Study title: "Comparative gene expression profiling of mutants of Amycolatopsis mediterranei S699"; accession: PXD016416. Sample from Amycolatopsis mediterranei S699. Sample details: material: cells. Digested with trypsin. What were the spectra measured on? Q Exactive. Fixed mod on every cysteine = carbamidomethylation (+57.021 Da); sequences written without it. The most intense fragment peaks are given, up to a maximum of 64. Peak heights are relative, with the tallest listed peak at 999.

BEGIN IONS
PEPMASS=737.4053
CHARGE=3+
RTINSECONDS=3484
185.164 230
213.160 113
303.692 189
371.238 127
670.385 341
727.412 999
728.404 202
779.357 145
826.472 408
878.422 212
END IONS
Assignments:
- 371.238: y3 +PVR
- 670.385: y6 +GIE
- 727.412: y7 +G
- 826.472: y8 +V
- 213.160: b2 +LV
- 185.164: a2
Putative IDs:
  LVTSDDVDVVVELVGGIEPVR: very likely
Mods: none; Precursor error: +4.5 ppm; Share of listed intensity explained: 75%; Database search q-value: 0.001; Protein: Homoserine dehydrogenase (RAM_40040, A0A9R0P565); Protein's organism: Amycolatopsis mediterranei; Observed mass: 2209.194 Da